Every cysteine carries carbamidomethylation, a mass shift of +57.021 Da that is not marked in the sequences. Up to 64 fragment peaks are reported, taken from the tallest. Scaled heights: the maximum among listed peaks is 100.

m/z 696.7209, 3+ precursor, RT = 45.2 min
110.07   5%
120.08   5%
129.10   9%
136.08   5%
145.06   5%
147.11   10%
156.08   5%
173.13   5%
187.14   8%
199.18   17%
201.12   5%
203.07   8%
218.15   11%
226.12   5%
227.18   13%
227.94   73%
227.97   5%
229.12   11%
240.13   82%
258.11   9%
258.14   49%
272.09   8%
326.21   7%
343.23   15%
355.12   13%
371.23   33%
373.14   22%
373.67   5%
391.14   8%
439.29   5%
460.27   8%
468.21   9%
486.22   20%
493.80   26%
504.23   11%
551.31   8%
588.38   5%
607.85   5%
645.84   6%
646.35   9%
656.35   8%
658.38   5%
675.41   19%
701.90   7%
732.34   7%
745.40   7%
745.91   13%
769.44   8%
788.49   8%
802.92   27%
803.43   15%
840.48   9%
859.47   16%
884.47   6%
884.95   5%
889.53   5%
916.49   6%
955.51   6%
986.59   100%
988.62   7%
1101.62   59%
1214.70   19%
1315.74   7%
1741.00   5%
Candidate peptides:
* GSLLIDSSTIDPTISKELAK | 99%
Formula: C91H158N22O33; Theoretical neutral mass: 2087.1362 Da; Mass error: +2.3 ppm; Matched intensity: 64%; Precursor neutral mass: 2087.141 Da
Assignments:
110.07   5% = ?
120.08   5% = ?
129.10   9% = y1-H2O
136.08   5% = ?
145.06   5% = b2
147.11   10% = y1
156.08   5% = ?
173.13   5% = ?
187.14   8% = ?
199.18   17% = internal LL-CO
201.12   5% = y2-NH3
203.07   8% = internal DS
218.15   11% = y2
226.12   5% = ?
227.18   13% = internal LL
227.94   73% = ?
227.97   5% = ?
229.12   11% = internal ID
240.13   82% = b3-H2O
258.11   9% = ?
258.14   49% = b3
272.09   8% = ?
326.21   7% = ?
343.23   15% = a4
355.12   13% = ?
371.23   33% = b4
373.14   22% = ?
373.67   5% = ?
391.14   8% = internal DSST
439.29   5% = ?
460.27   8% = y4
468.21   9% = ?
486.22   20% = ?
493.80   26% = y9++
504.23   11% = ?
551.31   8% = y10++
588.38   5% = y5
607.85   5% = y11++
645.84   6% = ?
646.35   9% = ?
656.35   8% = ?
658.38   5% = y12++
675.41   19% = y6
701.90   7% = y13++
732.34   7% = ?
745.40   7% = y14++
745.91   13% = ?
769.44   8% = ?
788.49   8% = y7
802.92   27% = y15++
803.43   15% = ?
840.48   9% = ?
859.47   16% = y16++
884.47   6% = ?
884.95   5% = ?
889.53   5% = y8
916.49   6% = ?
955.51   6% = ?
986.59   100% = y9
988.62   7% = ?
1101.62   59% = y10
1214.70   19% = y11
1315.74   7% = y12
1741.00   5% = ?

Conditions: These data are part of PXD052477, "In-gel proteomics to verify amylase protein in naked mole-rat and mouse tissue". The study's record names Mus musculus and Heterocephalus glaber. The sample: extract: in-gel tryptic digest. Proteins were proteolysed with trypsin. Instrument = Orbitrap Exploris 480; fragmentation = HCD.